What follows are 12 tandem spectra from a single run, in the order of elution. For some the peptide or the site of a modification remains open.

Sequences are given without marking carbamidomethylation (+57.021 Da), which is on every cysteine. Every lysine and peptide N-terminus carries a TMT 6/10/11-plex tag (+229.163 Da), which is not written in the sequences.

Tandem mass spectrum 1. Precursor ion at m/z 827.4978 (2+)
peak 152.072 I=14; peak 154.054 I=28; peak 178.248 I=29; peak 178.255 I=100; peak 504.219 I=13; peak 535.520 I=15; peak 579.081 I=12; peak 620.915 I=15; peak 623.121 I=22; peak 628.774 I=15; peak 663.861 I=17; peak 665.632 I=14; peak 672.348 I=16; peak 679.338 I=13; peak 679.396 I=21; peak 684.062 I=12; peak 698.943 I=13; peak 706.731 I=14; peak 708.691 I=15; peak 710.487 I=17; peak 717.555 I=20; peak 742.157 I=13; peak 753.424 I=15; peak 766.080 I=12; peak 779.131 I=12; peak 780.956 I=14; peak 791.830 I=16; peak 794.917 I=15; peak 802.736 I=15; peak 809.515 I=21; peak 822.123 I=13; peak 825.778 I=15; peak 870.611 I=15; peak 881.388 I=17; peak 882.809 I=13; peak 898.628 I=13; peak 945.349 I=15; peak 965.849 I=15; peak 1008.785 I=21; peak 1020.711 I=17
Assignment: unknown

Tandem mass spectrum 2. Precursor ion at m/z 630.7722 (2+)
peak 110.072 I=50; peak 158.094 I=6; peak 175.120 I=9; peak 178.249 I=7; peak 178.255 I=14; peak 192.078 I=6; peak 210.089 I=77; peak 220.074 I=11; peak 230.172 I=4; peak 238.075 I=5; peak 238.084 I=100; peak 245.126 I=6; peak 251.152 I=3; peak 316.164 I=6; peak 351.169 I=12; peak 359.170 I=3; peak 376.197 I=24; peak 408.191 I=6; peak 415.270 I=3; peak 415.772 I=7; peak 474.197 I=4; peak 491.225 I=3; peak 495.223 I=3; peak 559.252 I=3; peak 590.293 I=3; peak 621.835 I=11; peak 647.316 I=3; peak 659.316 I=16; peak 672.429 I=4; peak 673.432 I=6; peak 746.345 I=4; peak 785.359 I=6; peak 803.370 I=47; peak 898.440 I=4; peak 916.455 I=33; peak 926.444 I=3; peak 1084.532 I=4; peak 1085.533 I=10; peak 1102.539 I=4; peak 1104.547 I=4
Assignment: none found

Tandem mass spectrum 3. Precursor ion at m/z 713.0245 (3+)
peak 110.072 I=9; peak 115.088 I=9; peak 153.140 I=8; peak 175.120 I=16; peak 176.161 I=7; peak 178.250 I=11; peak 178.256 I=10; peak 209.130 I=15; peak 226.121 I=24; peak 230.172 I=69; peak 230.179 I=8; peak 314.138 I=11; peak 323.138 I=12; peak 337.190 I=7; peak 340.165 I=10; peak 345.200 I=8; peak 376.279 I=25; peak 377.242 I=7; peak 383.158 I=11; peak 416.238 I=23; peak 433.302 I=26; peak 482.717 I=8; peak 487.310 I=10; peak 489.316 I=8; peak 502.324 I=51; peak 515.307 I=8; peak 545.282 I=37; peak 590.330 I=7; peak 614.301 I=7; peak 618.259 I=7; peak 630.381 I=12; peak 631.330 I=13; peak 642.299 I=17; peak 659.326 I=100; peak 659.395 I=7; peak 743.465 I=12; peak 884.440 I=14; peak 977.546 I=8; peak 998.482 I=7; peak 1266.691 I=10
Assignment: no peptide assigned

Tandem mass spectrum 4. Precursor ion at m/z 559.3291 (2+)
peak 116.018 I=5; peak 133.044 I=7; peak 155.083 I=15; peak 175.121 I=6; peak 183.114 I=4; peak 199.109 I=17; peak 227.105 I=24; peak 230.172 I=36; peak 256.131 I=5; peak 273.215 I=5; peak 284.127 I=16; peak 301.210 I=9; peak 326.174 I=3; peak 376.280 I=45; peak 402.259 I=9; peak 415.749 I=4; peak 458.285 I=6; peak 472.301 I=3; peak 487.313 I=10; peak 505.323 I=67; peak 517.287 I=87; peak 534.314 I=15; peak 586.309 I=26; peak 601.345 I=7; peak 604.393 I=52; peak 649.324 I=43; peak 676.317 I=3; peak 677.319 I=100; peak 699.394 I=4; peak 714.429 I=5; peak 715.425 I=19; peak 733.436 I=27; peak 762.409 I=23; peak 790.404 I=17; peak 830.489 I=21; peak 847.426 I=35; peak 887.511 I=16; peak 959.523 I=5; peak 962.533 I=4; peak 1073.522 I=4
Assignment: LEELTQR - 35%
What each peak is: 175.121 (y1) | 230.172 (cleaved tag) | 472.301 (b2) | 601.345 (b3) | 714.429 (b4)

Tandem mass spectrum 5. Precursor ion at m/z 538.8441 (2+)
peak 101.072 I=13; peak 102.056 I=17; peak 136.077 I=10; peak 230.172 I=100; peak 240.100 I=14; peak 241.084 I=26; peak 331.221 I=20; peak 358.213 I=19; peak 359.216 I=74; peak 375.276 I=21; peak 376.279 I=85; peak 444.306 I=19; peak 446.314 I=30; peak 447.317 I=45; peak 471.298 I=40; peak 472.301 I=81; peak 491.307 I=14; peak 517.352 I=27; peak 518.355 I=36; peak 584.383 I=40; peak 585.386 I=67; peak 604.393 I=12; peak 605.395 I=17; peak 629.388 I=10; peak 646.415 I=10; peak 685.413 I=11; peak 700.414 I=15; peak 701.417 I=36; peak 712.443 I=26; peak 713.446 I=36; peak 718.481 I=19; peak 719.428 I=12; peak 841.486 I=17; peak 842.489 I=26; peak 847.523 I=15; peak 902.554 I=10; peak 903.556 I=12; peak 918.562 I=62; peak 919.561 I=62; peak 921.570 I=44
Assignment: none found

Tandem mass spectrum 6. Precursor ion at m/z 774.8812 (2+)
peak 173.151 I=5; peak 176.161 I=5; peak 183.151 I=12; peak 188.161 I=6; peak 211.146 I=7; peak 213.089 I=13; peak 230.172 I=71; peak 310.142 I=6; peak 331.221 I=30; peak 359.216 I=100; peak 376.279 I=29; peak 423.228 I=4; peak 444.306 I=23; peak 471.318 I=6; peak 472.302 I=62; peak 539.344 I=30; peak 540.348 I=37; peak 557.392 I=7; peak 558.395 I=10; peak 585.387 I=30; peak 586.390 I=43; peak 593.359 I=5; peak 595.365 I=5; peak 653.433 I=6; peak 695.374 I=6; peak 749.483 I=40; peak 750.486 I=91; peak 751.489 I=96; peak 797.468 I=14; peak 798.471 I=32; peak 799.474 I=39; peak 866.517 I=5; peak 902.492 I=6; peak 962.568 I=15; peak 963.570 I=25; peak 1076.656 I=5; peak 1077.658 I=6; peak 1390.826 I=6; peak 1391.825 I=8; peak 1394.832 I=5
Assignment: no reliable match

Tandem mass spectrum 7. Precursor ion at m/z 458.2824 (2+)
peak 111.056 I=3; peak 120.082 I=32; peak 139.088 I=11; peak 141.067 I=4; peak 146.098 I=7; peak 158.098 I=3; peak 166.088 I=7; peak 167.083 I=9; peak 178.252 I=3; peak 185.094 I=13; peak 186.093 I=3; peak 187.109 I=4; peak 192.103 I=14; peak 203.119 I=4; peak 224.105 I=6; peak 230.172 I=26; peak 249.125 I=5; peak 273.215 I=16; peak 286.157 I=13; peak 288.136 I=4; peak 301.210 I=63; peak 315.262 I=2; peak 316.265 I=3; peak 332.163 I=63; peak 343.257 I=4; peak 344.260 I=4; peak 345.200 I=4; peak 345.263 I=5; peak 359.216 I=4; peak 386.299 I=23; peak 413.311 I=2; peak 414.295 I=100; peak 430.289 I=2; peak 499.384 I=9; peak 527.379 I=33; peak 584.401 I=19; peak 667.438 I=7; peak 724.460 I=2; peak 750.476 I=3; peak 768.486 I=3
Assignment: no peptide assigned

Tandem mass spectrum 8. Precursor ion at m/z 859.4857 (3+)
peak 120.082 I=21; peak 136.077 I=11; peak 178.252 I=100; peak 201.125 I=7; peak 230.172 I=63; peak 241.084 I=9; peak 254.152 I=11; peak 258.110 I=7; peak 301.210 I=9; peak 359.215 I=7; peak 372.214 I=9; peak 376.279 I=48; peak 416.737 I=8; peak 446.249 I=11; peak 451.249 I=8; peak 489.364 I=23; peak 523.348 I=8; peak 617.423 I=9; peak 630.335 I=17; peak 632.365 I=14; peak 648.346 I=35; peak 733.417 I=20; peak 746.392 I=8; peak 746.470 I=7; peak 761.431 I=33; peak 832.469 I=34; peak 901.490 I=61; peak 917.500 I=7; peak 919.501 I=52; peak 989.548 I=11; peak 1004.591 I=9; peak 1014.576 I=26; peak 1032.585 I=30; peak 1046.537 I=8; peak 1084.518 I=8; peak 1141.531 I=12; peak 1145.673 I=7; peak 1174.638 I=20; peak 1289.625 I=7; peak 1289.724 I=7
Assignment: unknown

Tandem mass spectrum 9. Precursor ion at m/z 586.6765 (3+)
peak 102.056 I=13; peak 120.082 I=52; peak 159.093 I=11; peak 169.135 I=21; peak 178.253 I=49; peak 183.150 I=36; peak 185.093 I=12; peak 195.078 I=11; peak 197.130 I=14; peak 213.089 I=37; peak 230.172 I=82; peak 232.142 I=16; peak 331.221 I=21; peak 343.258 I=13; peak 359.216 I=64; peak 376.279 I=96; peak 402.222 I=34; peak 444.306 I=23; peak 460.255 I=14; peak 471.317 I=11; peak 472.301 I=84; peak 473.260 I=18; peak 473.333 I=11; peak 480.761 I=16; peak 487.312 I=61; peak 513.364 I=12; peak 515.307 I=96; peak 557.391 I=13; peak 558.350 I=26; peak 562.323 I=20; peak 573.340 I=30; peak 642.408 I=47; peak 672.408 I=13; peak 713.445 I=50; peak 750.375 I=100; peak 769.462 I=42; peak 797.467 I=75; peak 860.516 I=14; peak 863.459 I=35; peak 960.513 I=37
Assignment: IGIEGVESNLGTAIR - 30%
What each peak is: 102.056 (E immonium) | 230.172 (cleaved tag) | 343.258 (b1) | 480.761 (y9++) | 513.364 (b3) | 642.408 (b4) | 960.513 (y9)

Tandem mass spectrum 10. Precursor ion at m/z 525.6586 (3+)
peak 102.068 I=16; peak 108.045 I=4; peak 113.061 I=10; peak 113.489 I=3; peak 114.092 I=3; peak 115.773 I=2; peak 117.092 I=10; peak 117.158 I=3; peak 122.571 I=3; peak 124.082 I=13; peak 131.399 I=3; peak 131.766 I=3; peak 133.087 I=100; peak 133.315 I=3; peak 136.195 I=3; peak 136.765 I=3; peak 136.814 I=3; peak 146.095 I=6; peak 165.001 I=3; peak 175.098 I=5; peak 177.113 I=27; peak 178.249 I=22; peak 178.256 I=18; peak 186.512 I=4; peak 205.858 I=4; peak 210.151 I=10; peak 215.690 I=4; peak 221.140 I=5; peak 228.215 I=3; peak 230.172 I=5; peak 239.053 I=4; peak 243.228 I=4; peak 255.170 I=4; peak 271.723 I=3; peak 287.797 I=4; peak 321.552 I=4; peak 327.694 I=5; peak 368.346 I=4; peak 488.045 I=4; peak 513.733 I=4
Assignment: no reliable match

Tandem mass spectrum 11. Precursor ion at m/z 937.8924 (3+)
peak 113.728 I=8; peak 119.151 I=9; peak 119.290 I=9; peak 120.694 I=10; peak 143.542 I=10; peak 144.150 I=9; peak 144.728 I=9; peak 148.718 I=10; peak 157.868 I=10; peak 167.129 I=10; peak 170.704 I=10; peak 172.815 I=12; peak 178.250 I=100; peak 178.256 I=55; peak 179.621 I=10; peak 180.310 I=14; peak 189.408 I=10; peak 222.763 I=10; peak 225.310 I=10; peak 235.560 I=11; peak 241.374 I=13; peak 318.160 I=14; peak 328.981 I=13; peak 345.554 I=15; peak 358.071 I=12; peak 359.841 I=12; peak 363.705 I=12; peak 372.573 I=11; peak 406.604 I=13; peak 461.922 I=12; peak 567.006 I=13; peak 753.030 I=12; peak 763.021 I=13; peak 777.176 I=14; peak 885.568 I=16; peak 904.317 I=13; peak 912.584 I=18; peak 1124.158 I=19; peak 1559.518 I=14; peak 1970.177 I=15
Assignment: unassigned

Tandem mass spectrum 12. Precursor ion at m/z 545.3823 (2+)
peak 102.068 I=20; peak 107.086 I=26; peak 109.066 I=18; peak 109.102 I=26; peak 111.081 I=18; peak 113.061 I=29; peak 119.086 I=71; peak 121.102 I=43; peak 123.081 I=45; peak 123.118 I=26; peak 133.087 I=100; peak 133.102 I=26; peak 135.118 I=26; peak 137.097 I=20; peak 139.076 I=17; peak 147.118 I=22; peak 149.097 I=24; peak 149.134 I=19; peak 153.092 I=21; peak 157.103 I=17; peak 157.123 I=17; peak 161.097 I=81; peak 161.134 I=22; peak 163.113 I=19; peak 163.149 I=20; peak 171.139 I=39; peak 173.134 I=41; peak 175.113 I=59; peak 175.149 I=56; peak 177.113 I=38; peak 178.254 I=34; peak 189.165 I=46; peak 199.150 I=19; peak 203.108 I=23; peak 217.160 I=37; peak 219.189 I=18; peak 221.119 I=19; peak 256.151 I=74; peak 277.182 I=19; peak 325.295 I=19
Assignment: not identified

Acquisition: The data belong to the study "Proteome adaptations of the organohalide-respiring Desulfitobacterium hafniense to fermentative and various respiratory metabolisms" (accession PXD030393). Sample: Desulfitobacterium hafniense DCB-2. Sample conditions: strain: DCB-2; material: cells; extract: OFF-Gel peptide fraction; fraction: 01. The proteins were cleaved with trypsin. Instrument = Orbitrap Fusion Lumos; fragmentation = HCD.